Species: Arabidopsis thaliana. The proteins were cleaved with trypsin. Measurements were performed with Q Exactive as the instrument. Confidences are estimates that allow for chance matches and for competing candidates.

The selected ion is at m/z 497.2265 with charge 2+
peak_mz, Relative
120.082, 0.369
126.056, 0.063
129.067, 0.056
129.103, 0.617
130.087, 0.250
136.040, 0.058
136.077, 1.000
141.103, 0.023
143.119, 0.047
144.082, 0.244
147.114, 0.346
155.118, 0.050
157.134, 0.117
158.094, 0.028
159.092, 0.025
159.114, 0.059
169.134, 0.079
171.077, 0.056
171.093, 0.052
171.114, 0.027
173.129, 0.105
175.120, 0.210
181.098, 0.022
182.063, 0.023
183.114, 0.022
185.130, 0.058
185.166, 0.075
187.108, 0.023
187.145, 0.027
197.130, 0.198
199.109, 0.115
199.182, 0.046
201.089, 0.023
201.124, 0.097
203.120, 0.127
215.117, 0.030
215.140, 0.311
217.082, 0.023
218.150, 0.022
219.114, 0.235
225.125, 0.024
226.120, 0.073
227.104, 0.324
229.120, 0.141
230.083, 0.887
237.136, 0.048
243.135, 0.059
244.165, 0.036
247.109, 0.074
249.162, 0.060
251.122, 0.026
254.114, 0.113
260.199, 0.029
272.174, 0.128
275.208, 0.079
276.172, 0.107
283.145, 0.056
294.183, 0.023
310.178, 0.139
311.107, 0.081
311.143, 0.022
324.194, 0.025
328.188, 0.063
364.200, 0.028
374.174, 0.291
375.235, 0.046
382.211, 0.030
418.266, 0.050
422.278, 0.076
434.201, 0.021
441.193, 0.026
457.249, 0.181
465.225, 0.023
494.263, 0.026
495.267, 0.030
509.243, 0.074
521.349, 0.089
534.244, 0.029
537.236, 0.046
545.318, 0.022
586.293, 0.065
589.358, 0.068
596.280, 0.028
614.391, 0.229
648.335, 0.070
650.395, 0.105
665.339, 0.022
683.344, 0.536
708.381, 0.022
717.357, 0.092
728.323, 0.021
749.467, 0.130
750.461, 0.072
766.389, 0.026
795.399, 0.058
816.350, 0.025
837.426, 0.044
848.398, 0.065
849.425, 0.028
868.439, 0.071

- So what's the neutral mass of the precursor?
  M = (m/z − 1.00728) × 2 = 992.438 Da.

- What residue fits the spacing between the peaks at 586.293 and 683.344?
  The step is 97.051; proline (P) has residue mass 97.053 and matches it.

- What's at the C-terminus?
  Lysine [K].

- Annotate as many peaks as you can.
  136.077 [imm(Y)], 129.103 [y_1-H2O+], 683.344 [y_5+], 120.082 [imm(F)], 147.114 [y_1+], 374.174 [internal PEF], 130.087 [y_1-NH3+], 457.249 [y_3+], 310.178 [y_2+], 311.107 [b_2+], 247.109 [b_2-CH4SO+], 586.293 [y_4+], 537.236 [internal PEFY], 465.225 [precursor-CH4SO++], 665.339 [y_5-H2O+]

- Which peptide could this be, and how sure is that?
  YM(ox)PEFYK [0.99]

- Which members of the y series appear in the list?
  y1, y2, y3, y4 and y5.